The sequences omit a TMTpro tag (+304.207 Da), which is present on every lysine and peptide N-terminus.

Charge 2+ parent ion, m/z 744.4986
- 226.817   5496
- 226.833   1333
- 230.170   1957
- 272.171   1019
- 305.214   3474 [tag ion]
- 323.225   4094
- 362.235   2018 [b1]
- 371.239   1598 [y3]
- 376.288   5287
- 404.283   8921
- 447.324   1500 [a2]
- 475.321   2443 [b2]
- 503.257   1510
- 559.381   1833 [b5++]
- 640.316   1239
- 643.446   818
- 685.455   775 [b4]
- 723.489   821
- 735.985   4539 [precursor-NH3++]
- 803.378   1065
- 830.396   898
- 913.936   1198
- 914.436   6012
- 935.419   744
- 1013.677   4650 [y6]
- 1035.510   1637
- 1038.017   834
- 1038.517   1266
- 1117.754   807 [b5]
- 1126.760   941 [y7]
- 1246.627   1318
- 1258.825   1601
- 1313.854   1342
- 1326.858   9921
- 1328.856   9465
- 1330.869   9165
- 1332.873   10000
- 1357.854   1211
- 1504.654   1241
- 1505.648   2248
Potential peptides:
* GLPLKPVR, probability 99%
Mods: only the fixed ones | Calculated mass: 1486.9845 Da | Precursor mass error: -1.2 ppm | Explained intensity: 21% | Backbone bonds with an ion: 4 of 7 | Protein: DegT/DnrJ/EryC1/StrS family protein (Bd2251, Q6MKX5) | Residues: 294-301 | Protein's organism: Bdellovibrio bacteriovorus | Neutral mass: 1486.983 Da | Stretches of unproven order: P3-L4, P6-R8

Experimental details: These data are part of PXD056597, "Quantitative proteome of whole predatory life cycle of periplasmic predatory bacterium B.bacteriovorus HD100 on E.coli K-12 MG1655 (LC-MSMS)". This sample is of Bdellovibrio bacteriovorus HD100 origin. Sample conditions: strain: HD100 and K-12 MG1655; material: cell pellet; genotype: wild type; medium: Ca/HEPES buffer. Digestion was done with trypsin. The data come from Orbitrap Fusion Lumos.